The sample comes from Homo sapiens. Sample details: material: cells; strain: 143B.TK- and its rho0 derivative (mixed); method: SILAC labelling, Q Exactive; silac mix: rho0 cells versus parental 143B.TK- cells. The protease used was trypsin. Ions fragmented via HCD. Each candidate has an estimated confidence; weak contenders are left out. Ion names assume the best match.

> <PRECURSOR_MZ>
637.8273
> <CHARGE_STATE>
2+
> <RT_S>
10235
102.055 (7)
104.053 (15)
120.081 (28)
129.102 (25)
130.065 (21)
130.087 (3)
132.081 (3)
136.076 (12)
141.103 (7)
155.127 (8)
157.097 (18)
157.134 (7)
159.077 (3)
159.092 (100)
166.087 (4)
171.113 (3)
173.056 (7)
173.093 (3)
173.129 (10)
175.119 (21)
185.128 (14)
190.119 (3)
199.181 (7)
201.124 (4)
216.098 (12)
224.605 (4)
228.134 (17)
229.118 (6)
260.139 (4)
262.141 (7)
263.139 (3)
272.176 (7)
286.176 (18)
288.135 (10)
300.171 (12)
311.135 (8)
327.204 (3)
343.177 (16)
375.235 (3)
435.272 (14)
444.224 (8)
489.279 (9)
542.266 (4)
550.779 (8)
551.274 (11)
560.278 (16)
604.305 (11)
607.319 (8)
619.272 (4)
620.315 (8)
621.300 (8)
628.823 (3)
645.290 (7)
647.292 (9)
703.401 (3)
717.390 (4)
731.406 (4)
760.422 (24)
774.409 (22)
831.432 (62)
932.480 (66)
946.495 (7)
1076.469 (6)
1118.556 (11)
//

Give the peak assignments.
175.119,y1 +R
375.235,y3 +TV
489.279,y4 +N
604.305,y5 +D
717.390,y6 +L
774.409,y7 +G
831.432,y8 +G
932.480,y9 +T
1118.556,y10 +W
157.097,b1 +[Carbamyl]-L
343.177,b2 +W
444.224,b3 +T
550.779,y10-H2O 2+
551.274,y10-NH3 2+
129.102,a1
628.823,precursor-H2O 2+
159.077,internal-TG
171.113,internal-GL
173.129,internal-TV-CO
201.124,internal-TV
216.098,internal-NT
228.134,internal-GGL
229.118,internal-LD
260.139,internal-WT-CO
288.135,internal-WT
159.092,Imm-W

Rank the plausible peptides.
1. [Carbamyl]-LWTGGLDNTVR	high

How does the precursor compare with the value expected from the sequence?
The calculated value is m/z 637.8280, and the resulting error is -1.1 ppm.

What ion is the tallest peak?
That peak, m/z 159.092, is Imm-W: the immonium ion of tryptophan.

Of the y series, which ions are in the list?
y1, y3, y4, y5, y6, y7, y8, y9 and y10.

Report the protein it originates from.
Transducin-like enhancer protein 1 (TLE1, Q04724), residues 631 to 641 (other genes whose proteins hold it: 3).